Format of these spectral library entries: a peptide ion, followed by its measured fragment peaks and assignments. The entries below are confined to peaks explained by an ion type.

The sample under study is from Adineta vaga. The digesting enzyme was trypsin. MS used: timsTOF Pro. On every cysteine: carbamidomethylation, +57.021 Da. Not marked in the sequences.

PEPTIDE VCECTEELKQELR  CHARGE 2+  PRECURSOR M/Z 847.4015
389.15	16	b3
393.75	11	y6^2+
417.25	36	y3
450.11	14	internal CEC
545.30	63	y4
673.40	103	y5
768.46	15	y6-H2O
779.26	14	b6
786.49	45	y6
1044.57	19	y8
1145.60	14	y9
1305.64	29	y10
1416.69	24	y11-H2O
1434.69	116	y11
1594.73	115	y12
1693.79	999	prec
Reliability: secure

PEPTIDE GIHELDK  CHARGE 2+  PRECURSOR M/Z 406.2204
243.13	16	internal EL
249.10	52	internal HE-H2O
251.15	34	internal IH
262.14	83	y2
267.11	365	internal HE
290.16	102	b3-H2O
308.17	119	b3
312.16	44	y5-H2O^2+
357.22	14	y3-H2O
362.18	184	internal IHE-H2O
375.23	73	y3
377.71	109	y6^2+
380.19	215	internal IHE
419.21	36	b4-H2O
437.22	205	b4
486.26	221	y4-H2O
495.22	499	internal HELD
504.27	431	y4
522.30	36	a5
550.30	107	b5
623.31	132	y5-H2O
641.33	999	y5
665.32	168	b6
754.42	16	y6
Reliability: secure

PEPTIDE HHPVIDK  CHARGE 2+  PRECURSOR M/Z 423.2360
247.13	226	a2
262.14	212	y2
275.12	300	b2
310.22	74	internal PVI
375.23	366	y3
425.24	74	internal PVID
453.24	52	b4-H2O
471.25	131	b4
474.29	53	y4
553.33	145	y5-H2O
571.35	999	y5
584.33	133	b5
681.36	56	b6-H2O
690.40	191	y6-H2O
699.37	98	b6
708.41	144	y6
Reliability: secure

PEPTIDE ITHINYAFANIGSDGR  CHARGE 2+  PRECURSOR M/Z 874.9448
352.20	65	b3
465.28	67	b4
466.24	11	internal THIN
491.22	16	y5
579.33	23	b5
700.35	14	y7-H2O
718.35	30	y7
742.39	51	b6
759.36	12	y14-NH3^2+
789.39	39	y8
813.43	22	b7
936.46	36	y9
960.49	28	b8
1007.48	23	y10
1031.54	10	b9
1145.58	11	b10
1170.56	30	y11
1284.59	90	y12
1397.68	12	y13
1534.75	118	y14
1635.80	72	y15
1748.88	999	prec
Reliability: secure